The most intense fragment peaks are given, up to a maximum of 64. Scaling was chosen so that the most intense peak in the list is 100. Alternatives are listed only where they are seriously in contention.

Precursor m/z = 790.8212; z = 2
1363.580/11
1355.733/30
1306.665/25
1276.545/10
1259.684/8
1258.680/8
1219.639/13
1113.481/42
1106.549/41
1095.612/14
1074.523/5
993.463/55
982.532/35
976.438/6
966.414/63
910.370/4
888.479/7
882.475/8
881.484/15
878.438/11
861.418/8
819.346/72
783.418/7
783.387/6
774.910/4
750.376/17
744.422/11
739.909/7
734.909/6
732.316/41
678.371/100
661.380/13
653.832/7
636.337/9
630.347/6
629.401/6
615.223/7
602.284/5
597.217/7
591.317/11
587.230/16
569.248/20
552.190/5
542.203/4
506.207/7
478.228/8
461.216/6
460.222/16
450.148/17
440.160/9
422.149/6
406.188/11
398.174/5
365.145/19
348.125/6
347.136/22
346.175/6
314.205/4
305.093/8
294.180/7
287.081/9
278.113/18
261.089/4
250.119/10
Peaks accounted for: 287.08 b3-18; 305.09 b3; 398.17 int(SYF); 406.19 y3; 450.15 b4-18; 569.25 y4; 587.23 a5; 597.22 b5-18; 615.22 b5; 732.32 y5; 819.35 y6; 966.41 y7; 1113.48 y8; 1276.55 y9; 1363.58 y10
Match: GC(cam)SYFFSYYAC(cam)R
Conf.: almost certain
PTMs: carbamidomethylation on C2 and carbamidomethylation on C11
Formula: C72H93N17O20S2
Error: +3.4 ppm
Bonds covered: 8 of 11
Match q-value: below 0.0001
Precursor neutral mass: 1579.628 Da
Order not shown by the fragments: G1-C2, A10-R12

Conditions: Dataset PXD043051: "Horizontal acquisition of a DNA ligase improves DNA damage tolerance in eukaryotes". The biological source of the sample is Adineta vaga. Sample conditions: material: whole animal soluble protein extract. For digestion, trypsin was used. Acquisition was done on timsTOF Pro.